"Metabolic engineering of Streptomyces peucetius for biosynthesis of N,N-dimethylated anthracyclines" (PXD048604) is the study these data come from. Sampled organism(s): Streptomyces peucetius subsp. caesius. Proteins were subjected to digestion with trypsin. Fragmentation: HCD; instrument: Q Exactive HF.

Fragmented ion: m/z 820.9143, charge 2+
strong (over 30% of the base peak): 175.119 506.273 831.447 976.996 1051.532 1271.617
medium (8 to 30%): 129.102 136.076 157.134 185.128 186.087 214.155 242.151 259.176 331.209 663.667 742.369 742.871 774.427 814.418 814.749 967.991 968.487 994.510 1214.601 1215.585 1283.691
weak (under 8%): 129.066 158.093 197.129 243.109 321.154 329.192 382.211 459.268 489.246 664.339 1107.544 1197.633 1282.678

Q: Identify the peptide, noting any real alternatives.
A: LAGQGYGYGPAFQGVR, probability 99%

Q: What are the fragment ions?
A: 129.066 int AG | 136.076 Y immonium | 157.134 a2+ | 158.093 y1-NH3+ | 175.119 y1+ | 185.128 b2+ | 186.087 int GQ | 214.155 a3+ | 242.151 b3+ | 243.109 int GQG | 331.209 y3+ | 459.268 y4+ | 489.246 y9-NH3++ | 774.427 y7+ | 814.418 y8-NH3+ | 831.447 y8+ | 994.510 y9+ | 1051.532 y10+ | 1214.601 y11+ | 1271.617 y12+

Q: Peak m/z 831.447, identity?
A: That's y8+ at m/z 831.447, in other words the last 8 residues (GPAFQGVR), charge 1+.

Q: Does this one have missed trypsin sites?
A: Count: 0.